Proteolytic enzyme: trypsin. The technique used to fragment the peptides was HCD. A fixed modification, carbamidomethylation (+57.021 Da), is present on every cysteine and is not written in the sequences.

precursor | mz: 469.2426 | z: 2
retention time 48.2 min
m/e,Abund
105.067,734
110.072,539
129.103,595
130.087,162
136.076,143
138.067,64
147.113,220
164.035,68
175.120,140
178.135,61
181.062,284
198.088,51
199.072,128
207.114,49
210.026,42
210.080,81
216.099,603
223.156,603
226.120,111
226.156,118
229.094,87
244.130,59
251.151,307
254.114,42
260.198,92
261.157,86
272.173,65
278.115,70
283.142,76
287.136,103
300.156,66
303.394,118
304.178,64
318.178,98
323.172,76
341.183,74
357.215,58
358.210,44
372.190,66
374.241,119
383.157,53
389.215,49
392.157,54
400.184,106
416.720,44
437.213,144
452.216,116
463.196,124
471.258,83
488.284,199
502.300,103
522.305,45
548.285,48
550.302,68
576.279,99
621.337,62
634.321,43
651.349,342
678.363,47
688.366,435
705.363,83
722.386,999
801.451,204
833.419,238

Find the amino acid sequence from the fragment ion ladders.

The precursor's neutral mass is 936.471 Da, given m/z 469.2426 and charge 2+.

Stepping through the y ions from the C-terminus, beginning from water plus a proton (19.018):
y1 147.113: +128.095 = K
y2 260.198: +113.085 = L/I
y3 374.241: +114.043 = N
y4 488.284: +114.043 = N
y5 651.349: +163.065 = Y
y6 722.386: +71.037 = A
From the end of the y ladder to the whole peptide (MH+): 215.09 = a gap consistent with N + T, or Q + S

Take a proton (1.007) as the start and read the b series from the N-terminus:
b2 216.099: +215.092 = a gap consistent with N + T, or Q + S
b3 287.136: +71.037 = A

What the steps support is {215.092}AYNNLK; they leave the rest open. L is written for L/I.

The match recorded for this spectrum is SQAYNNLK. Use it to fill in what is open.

Gap 215.092 -> SQ (215.091)
The whole peptide comes to 936.466 Da, against 936.471 measured.

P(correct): 99%
Assignments: 129.103 y1-18, 130.087 y1-17, 136.076 immonium Y, 147.113 y1, 198.088 b2-18, 199.072 b2-17, 216.099 b2, 260.198 y2, 287.136 b3, 357.215 y3-17, 374.241 y3, 392.157 internal-YNN, 463.196 internal-AYNN, 471.258 y4-17, 488.284 y4, 634.321 y5-17, 651.349 y5, 705.363 y6-17, 722.386 y6, 833.419 y7-17